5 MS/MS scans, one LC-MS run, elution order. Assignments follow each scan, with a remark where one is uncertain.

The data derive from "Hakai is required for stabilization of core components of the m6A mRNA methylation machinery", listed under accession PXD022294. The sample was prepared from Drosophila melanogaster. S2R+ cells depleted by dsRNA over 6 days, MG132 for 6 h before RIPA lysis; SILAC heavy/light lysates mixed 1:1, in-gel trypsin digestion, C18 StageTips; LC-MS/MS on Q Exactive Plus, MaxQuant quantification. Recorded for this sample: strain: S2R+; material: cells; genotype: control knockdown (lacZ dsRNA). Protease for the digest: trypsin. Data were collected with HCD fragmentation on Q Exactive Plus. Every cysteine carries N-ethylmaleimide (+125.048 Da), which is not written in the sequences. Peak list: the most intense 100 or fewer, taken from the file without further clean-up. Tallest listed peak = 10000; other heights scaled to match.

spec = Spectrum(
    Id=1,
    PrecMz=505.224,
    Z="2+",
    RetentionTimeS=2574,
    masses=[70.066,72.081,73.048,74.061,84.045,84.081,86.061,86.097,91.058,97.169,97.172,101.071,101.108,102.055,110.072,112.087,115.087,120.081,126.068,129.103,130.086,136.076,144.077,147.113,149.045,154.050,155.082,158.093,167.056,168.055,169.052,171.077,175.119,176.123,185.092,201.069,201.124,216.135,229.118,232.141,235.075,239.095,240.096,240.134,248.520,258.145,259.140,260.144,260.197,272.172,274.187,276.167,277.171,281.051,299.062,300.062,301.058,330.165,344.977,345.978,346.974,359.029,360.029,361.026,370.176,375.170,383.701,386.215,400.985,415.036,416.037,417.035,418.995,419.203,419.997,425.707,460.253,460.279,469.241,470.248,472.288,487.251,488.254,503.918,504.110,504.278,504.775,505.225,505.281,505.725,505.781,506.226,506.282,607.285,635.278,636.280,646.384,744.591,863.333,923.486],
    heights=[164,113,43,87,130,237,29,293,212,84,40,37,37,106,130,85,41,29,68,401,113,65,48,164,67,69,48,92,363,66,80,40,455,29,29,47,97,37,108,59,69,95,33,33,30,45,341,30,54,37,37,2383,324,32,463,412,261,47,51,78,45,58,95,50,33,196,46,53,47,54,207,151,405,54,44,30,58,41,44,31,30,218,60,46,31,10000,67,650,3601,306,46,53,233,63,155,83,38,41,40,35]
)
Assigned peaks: none
Likeliest peptide: no peptide assigned

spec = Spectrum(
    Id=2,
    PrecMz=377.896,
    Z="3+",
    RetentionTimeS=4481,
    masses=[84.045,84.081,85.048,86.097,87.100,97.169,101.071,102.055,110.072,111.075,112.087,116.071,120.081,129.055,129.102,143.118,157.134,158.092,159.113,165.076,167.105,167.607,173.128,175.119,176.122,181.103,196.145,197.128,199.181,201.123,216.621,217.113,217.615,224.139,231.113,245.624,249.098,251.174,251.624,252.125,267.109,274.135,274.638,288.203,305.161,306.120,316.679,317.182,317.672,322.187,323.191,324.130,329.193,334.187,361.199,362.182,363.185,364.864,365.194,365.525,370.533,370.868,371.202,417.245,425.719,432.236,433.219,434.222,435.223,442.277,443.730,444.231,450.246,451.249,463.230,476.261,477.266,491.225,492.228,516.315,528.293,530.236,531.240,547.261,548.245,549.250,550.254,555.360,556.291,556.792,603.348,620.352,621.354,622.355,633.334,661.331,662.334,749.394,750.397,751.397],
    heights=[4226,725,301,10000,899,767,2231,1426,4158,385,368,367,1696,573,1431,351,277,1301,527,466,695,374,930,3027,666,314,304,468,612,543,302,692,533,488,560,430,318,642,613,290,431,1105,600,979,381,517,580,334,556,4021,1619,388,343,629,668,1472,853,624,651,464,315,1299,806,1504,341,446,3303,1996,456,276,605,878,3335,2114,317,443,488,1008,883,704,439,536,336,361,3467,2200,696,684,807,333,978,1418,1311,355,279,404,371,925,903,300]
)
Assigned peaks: 175.119 -> y(1) +R; 288.203 -> y(2) +L; 417.245 -> y(3) +E; 516.315 -> y(4) +V; 603.348 -> y(5) +S; 158.092 -> y(1)-17; 317.182 -> internal-KST; 84.045 -> imm. E-18; 84.081 -> imm. K-17; 86.097 -> imm. L/I; 102.055 -> imm. E; 112.087 -> imm. R-17; 85.048 -> imm. E-18 isotope; 87.100 -> imm. L/I isotope; 176.122 -> y(1) isotope
Likeliest peptide: IKSTVSVELR
Match confidence: likely, 65%
Could also be: nothing close

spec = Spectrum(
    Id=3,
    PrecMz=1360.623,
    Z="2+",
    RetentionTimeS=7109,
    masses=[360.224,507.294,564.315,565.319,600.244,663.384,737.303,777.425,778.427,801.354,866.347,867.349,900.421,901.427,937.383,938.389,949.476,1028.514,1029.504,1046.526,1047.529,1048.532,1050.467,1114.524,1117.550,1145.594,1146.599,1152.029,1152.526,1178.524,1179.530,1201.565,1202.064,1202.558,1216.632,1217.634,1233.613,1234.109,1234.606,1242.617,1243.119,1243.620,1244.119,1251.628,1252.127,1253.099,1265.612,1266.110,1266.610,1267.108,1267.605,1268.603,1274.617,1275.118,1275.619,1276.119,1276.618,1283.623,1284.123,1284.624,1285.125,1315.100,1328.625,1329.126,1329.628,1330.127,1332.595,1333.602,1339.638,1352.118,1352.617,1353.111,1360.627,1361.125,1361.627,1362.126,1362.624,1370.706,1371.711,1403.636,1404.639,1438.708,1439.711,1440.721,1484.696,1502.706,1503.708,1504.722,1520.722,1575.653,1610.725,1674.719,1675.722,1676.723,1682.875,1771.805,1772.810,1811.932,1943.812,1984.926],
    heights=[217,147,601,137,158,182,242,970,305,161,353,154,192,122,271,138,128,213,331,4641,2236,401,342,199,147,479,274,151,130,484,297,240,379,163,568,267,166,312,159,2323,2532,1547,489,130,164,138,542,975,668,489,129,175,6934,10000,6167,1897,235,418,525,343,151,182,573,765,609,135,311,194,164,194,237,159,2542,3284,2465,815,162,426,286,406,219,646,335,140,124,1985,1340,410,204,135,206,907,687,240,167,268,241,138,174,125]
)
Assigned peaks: none
Likeliest peptide: no confident match

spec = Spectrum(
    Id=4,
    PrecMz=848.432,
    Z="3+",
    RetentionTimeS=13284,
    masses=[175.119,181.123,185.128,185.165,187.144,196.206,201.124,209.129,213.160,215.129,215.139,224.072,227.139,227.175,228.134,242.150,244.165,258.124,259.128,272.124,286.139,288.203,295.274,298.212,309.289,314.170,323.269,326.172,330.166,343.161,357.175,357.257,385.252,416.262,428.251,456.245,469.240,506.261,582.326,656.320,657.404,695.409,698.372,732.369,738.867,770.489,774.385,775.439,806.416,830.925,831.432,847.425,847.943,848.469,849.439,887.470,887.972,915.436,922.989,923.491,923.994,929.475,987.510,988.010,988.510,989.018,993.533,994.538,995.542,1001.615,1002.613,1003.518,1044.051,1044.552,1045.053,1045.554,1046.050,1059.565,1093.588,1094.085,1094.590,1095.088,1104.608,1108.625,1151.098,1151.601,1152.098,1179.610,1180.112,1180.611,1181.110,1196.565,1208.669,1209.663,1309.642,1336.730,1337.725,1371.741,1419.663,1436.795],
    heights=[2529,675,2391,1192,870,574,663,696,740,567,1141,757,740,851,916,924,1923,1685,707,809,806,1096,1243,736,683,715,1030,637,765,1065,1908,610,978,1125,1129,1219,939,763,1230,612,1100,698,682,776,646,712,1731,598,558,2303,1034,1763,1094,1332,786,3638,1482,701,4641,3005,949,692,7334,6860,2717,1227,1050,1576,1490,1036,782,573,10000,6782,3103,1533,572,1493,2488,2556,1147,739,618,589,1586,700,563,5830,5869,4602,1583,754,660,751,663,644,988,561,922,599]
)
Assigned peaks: none
Likeliest peptide: no confident match

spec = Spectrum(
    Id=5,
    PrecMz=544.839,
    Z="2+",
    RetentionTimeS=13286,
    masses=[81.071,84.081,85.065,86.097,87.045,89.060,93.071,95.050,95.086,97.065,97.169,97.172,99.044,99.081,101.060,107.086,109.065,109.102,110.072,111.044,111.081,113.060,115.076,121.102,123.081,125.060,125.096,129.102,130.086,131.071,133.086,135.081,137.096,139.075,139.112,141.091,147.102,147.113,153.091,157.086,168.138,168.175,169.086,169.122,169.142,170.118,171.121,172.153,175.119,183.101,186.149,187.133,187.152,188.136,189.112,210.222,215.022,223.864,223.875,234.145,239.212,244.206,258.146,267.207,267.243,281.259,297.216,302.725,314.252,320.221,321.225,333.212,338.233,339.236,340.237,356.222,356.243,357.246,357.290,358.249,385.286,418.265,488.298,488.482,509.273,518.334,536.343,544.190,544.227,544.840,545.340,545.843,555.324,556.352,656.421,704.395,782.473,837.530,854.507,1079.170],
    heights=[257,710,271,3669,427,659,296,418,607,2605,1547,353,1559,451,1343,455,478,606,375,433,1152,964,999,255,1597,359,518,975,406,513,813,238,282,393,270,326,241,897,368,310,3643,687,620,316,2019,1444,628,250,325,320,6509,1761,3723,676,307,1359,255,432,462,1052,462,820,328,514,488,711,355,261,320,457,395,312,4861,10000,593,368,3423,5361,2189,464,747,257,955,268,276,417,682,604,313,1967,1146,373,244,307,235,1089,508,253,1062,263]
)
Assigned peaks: none
Likeliest peptide: unassigned